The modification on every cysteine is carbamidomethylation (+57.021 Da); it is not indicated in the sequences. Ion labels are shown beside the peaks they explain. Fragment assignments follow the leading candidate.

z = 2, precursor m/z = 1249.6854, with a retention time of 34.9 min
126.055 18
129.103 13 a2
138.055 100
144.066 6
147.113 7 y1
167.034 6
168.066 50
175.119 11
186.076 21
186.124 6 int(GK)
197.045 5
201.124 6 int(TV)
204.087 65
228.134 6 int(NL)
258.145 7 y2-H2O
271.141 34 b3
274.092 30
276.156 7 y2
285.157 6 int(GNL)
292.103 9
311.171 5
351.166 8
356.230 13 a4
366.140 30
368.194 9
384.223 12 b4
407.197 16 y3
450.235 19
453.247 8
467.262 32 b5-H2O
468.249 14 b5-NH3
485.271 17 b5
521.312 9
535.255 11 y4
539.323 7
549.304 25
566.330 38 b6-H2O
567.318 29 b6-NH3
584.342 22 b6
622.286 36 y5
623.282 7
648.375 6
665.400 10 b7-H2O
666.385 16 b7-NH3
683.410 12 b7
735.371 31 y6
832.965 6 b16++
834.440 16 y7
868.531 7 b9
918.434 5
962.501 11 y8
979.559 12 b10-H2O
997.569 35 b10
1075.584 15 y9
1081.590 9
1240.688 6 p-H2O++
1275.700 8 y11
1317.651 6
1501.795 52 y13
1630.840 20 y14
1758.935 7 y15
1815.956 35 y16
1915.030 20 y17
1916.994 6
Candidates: {"VGNLTVVGKEPESILQVLSQMEK": "very high"}
Modified residues: none
Molecular formula: C109H188N28O36S
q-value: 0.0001
Protein: Aspartate aminotransferase, cytoplasmic (GOT1, P17174)
Protein positions: 268-290

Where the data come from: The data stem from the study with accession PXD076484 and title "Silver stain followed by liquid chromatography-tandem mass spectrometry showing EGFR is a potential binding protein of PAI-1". The sample material stems from Homo sapiens. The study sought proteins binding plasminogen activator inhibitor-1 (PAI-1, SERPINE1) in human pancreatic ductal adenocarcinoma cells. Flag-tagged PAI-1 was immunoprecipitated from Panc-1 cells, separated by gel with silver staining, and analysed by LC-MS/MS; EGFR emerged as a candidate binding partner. The peptides come from proteins digested with trypsin. Setup: Q Exactive Plus, HCD.